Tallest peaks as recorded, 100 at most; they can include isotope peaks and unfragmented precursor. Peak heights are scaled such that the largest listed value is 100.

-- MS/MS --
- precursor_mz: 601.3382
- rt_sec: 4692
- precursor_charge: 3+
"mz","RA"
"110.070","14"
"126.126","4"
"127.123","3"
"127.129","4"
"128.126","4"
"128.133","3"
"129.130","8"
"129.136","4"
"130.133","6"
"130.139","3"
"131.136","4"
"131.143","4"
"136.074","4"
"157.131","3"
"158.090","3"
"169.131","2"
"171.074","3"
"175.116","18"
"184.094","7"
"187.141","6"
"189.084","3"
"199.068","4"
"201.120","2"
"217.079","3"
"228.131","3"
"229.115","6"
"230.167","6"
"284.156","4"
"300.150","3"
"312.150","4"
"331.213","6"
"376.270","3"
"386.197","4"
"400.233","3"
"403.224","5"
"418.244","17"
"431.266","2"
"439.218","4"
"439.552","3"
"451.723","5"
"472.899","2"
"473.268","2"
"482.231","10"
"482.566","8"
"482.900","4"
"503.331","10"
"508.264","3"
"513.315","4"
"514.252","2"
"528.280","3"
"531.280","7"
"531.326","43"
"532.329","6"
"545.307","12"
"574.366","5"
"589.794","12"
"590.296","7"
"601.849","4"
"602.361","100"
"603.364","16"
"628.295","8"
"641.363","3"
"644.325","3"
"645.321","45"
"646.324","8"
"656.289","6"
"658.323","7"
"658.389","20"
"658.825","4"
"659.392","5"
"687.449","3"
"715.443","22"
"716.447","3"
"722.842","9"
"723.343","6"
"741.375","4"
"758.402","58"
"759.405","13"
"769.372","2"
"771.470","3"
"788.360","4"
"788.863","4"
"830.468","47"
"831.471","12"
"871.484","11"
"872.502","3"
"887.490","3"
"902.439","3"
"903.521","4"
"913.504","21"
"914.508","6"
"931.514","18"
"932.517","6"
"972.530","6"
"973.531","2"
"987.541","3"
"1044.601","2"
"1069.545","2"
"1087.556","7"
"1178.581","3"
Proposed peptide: [+229.1629]-TSIAIDTIINQK[+100.0160]R
Probability correct: 90%
Alternative assignments: nothing close
Mods: a TMT 6/10/11-plex tag on the N-terminus and succinylation on K12 | Chemical formula: C75[13C]4H137N20[15N]O26 | Protein's organism: Mus musculus | Neutral mass: 1800.993 Da | Order not shown by the fragments: A4-I5
Interpreted peaks: y1 = 175.116, y2 = 403.224, y3 = 531.280, y4 = 645.321, y5 = 758.402, y6 = 871.484, y7 = 972.530, y8 = 1087.556, b1 = 331.213, b2 = 418.244, b3 = 531.326, b5 = 715.443, b6 = 830.468, b7 = 931.514, b8 = 1044.601, y1-17 = 158.090, y2-17 = 386.197, y3-17 = 514.252, y4-17 = 628.295, y5-17 = 741.375, y8-18 = 1069.545, b2-18 = 400.233, b3-18 = 513.315, b7-18 = 913.504, a3 = 503.331, a5 = 687.449, a7 = 903.521, internal DT-28 = 189.084, internal DT-18 = 199.068, internal SI = 201.120, internal DT = 217.079, internal IN = 228.131, internal ID = 229.115, internal AID = 300.150, whole tag = 230.167, reporter ion = 126.126, reporter ion = 127.123, reporter ion = 127.129, reporter ion = 128.126, reporter ion = 128.133, reporter ion = 129.130, reporter ion = 129.136, reporter ion = 130.133, reporter ion = 130.139, reporter ion = 131.136, reporter ion = 131.143, b3+i = 532.329, y4+i = 646.324, b5+i = 716.447, y5+i = 759.405, b6+i = 831.471, b7-18+i = 914.508, b7+i = 932.517, y7+i = 973.531

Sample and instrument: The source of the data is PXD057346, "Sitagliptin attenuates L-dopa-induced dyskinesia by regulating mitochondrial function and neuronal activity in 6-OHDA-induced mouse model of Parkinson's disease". Source organism: Mus musculus. The sample: run type: fraction series; material: striatum; mixed conditions: vehicle + L-dopa and sitagliptin + L-dopa; fraction: fraction 01. Peptides were generated by digestion with trypsin. The mass spectrometer used was Orbitrap Exploris 240, with HCD as the fragmentation method.